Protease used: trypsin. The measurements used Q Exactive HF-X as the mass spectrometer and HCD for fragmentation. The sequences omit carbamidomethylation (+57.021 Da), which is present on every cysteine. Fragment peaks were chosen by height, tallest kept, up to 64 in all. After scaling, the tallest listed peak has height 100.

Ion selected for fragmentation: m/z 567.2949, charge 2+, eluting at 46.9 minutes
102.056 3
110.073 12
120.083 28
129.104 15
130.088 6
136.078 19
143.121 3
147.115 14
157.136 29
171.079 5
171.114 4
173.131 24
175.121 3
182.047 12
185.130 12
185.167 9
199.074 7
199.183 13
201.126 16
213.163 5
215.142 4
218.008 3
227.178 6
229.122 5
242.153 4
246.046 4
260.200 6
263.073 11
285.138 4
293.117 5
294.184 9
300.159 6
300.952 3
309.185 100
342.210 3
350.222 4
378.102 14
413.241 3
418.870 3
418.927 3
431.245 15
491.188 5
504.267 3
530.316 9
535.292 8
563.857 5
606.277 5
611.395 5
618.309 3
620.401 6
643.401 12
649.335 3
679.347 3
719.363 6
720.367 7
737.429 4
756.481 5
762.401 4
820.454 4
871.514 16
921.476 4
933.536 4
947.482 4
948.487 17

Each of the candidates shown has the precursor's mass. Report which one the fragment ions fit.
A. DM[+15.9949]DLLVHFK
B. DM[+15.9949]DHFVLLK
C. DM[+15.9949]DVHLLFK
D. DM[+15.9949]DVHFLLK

A, peptide DM[+15.9949]DLLVHFK.

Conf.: confident
What each peak is:
m/z 110.073: immonium H
m/z 120.083: immonium F
m/z 129.104: y(1)-H2O
m/z 130.088: y(1)-NH3
m/z 147.115: y(1)
m/z 199.074: b(2)-CH4SO
m/z 263.073: b(2)
m/z 294.184: y(2)
m/z 342.210: internal DLL
m/z 350.222: internal LVH
m/z 378.102: b(3)
m/z 431.245: y(3)
m/z 491.188: b(4)
m/z 530.316: y(4)
m/z 535.292: prec-CH4SO++
m/z 643.401: y(5)
m/z 756.481: y(6)
m/z 871.514: y(7)